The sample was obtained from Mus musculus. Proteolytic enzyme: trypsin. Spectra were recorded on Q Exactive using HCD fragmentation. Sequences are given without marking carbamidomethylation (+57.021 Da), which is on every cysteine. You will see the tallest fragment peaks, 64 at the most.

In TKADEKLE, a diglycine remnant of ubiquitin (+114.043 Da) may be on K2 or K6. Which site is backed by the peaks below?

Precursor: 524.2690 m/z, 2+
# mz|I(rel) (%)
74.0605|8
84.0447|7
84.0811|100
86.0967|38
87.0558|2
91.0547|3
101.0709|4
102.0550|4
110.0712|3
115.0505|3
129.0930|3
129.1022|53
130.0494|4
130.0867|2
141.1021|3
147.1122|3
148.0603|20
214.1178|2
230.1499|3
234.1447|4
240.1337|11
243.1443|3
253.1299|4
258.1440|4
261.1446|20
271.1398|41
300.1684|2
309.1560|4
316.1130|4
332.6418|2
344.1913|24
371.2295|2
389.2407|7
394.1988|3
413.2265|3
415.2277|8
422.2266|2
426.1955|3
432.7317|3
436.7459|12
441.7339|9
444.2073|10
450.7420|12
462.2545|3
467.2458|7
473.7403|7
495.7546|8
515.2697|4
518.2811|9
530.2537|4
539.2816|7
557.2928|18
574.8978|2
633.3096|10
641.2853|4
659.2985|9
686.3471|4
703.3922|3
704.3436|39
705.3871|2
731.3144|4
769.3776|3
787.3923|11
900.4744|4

Judged by b2 at 344.1913, y5 at 633.3096 and y6 at 704.3436, the fit is to K2 and not to K6. The site is K2: TK(gg)ADEKLE.

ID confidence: confident, 99%
Fragment assignments:
74.0605,a1
84.0447,immonium E-H2O
84.0811,immonium K-NH3
86.0967,immonium L/I
102.0550,immonium E
130.0494,y1-H2O
148.0603,y1
230.1499,internal-EK-CO
240.1337,internal-EK-H2O
258.1440,internal-EK
261.1446,y2
316.1130,internal-ADE
344.1913,b2
371.2295,y3-H2O
389.2407,y3
394.1988,b6++
415.2277,b3
441.7339,b7-H2O++
444.2073,internal-ADEK
450.7420,b7++
473.7403,y7++
515.2697,prec-H2O++
518.2811,y4
530.2537,b4
633.3096,y5
641.2853,b5-H2O
659.2985,b5
704.3436,y6
769.3776,b6-H2O
787.3923,b6
900.4744,b7